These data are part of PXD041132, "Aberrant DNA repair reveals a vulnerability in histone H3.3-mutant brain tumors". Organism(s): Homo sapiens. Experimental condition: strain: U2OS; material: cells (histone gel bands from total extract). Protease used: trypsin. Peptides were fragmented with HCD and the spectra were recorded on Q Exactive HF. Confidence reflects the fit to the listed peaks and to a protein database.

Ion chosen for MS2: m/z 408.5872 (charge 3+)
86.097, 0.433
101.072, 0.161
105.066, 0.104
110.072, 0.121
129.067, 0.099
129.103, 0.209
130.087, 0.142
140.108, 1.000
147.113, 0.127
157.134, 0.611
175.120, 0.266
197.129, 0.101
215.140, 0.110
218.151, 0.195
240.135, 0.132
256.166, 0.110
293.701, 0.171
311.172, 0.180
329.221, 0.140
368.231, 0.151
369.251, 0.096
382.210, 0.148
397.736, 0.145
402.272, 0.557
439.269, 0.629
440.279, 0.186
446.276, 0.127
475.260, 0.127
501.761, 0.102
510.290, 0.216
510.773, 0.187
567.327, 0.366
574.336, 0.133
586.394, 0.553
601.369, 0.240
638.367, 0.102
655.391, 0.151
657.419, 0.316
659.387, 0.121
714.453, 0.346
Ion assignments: [(101.072, "internal-AG-28"), (105.066, "b2-17^2+"), (129.067, "internal-AG"), (129.103, "y1-18"), (130.087, "y1-17"), (147.113, "y1"), (218.151, "y2"), (240.135, "internal-PAA"), (256.166, "internal-AK(prop)"), (293.701, "y4^2+"), (311.172, "b8-17^2+"), (329.221, "y5^2+"), (368.231, "b4"), (369.251, "internal-K(prop)K(prop)"), (382.210, "internal-PAAAA"), (402.272, "y3"), (439.269, "b5"), (567.327, "b7"), (586.394, "y4"), (638.367, "b8"), (714.453, "y6")]
Suggested sequence: KPAAAAGAK(prop)K(prop)AK - probable, 90%
Mods: propionylation on K9 and propionylation on K10
Calculated monoisotopic mass: 1222.7398 Da
Mass error: +0.0 ppm
Intensity explained: 50%
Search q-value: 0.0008
Protein match: Histone H1.4 (H1-4, P10412)
Location: 160-171
Protein's organism: Homo sapiens
Measured neutral mass: 1222.740 Da
Order not fixed by the main ion series: K1-A4